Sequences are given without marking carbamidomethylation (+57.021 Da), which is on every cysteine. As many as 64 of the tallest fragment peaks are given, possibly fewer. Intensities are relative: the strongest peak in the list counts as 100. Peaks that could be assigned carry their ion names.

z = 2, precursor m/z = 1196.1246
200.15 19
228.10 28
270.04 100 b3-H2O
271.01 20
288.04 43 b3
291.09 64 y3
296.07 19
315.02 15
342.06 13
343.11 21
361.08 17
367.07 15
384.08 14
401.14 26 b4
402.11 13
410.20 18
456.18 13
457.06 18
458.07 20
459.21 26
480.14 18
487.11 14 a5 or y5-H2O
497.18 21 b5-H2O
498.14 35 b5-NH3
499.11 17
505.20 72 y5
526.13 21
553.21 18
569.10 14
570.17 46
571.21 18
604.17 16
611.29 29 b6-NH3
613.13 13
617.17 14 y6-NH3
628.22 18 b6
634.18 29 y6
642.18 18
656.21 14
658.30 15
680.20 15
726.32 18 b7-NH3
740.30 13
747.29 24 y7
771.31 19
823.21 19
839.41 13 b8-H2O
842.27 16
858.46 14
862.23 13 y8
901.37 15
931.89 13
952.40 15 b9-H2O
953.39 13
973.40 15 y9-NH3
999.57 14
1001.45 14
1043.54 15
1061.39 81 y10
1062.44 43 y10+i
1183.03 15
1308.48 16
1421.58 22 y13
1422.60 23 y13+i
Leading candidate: SSLINIDNINFVAQDLETLSGK [0.90]
Mods: none; Precursor error: +0.7 ppm; From protein: Magnesium protoporphyrin IX methyltransferase (Tery_4469, Q10WB8); Species: Trichodesmium erythraeum; Observed mass: 2390.235 Da

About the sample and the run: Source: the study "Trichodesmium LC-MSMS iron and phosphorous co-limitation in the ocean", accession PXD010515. Organism of origin: Trichodesmium erythraeum IMS101. Sample conditions: strain: IMS101. The protease used was trypsin. Spectrometer: Orbitrap Fusion. Expect fragment mass errors of up to 0.5 m/z.